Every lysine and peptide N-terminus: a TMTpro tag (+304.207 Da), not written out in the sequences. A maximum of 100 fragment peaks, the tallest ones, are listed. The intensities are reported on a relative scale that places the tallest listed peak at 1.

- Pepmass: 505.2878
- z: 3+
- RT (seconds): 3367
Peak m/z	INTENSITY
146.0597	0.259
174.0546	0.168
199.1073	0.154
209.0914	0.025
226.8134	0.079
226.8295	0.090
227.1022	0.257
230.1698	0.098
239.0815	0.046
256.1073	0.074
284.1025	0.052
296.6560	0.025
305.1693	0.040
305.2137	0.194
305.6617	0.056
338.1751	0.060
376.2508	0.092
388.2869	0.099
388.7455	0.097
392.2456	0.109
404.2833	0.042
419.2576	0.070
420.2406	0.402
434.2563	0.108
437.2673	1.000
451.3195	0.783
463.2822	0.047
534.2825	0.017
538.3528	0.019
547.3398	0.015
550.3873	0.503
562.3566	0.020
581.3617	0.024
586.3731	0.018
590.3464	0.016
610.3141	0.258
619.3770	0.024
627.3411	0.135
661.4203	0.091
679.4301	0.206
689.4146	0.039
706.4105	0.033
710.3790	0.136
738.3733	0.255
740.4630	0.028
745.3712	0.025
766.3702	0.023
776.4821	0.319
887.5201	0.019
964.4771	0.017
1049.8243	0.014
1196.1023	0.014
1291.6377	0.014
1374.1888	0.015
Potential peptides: {"DW[Trp->Kynurenin]QPEVK": 0.90}
Mods: oxidation to kynurenine on W2; Monoisotopic mass: 1512.8433 Da; Cleavages seen: 6 of 6
Fragment ions:
- y1, 451.3195
- y2, 550.3873
- y3, 679.4301
- y4, 776.4821
- y4²⁺, 388.7455
- b1, 420.2406
- b2, 610.3141
- b3, 738.3733
- b5, 964.4771
- y3-H2O, 661.4203
- y5-NH3, 887.5201
- a1, 392.2456
- a3, 710.3790
- int. PE-CO, 199.1073
- int. PE-H2O, 209.0914
- int. PE, 227.1022
- cleaved tag, 305.2137

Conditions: Proteins were cut into peptides with trypsin. Instrument = Orbitrap Fusion Lumos.